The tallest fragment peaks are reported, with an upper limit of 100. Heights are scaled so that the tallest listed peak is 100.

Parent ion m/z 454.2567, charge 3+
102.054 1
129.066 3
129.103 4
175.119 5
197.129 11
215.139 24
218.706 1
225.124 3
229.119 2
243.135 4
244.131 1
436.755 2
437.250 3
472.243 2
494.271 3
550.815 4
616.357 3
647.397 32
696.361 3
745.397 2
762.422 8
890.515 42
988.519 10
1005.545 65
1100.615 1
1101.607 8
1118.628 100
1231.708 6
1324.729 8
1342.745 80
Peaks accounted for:
y1	175.119
y5	647.397
y6	762.422
y7	890.515
y8	1005.545
y9	1118.628
y10	1231.708
y10^2	616.357
b2	243.135
y6-NH3	745.397
y7-H2O^2	436.755
y7-NH3^2	437.250
y8-NH3	988.519
y8-H2O^2	494.271
y9-H2O	1100.615
y9-NH3	1101.607
y9-H2O^2	550.815
b2-H2O	225.124
b6-H2O	696.361
a1	102.054
a2	215.139
internal ID	229.119
internal DK	244.131
internal IDKD	472.243
Match: EIIDKDSKTRR (0.99)
Modified residues: none; Chemical formula: C56H101N19O20; Monoisotopic mass: 1359.7470 Da; Error: +0.9 ppm; Explained intensity: 76%; Protein: Mitochondrial disaggregase (CLPB, Q9H078); Residues: 681-691; Protein's organism: Homo sapiens; Residues whose order the peaks leave open: S7-R10

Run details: The biological source of the sample is Homo sapiens. Experimental condition: extract: MHC class I immunoprecipitated peptides. Which protease was used? None; the peptides were measured undigested. Measured on orbitrap.